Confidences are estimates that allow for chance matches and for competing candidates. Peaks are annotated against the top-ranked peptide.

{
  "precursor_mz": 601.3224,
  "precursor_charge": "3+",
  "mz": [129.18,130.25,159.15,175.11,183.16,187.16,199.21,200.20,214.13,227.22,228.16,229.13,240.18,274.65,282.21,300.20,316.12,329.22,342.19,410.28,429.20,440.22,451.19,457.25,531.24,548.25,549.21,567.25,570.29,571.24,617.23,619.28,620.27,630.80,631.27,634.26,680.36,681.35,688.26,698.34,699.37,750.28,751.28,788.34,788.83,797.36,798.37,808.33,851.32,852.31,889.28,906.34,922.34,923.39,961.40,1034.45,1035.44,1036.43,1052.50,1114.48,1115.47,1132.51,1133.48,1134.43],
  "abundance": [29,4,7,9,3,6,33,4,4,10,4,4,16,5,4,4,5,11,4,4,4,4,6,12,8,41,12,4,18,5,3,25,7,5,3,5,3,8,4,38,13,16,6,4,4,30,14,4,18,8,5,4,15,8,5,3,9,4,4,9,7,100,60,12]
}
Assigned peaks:
175.11: y1
199.21: a2
227.22: b2
274.65: y4²⁺
342.19: b3
451.19: y3
531.24: y4-NH3
548.25: y4
549.21: y4 isotope
619.28: y5
620.27: y5 isotope
630.80: y11²⁺
750.28: y6
751.28: y6 isotope
788.34: y14²⁺
851.32: y7
852.31: y7 isotope
922.34: y8
923.39: y8 isotope
1035.44: y9
1036.43: y9 isotope
1052.50: b10
1114.48: y10-H2O
1132.51: y10
1133.48: y10 isotope
Sequence: ILDAEKPLATMAPFER - very high
Modified residues: none
Theoretical neutral mass: 1800.9444 Da
Precursor mass error: +0.5 ppm
Explained intensity: 57%
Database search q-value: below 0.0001
Protein: C-methyltransferase (Tery_2265, Q112T1)
Residues: 281-296
Organism: Trichodesmium erythraeum
Neutral mass: 1800.945 Da
Order taken from the database: A4-E5, F14-E15

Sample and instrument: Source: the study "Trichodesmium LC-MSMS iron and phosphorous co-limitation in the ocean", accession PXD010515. The sample originates from Trichodesmium erythraeum IMS101. Sample details: strain: IMS101. Proteolysis: trypsin. Instrument used: Orbitrap Fusion. Fragment tolerance: 0.5 m/z.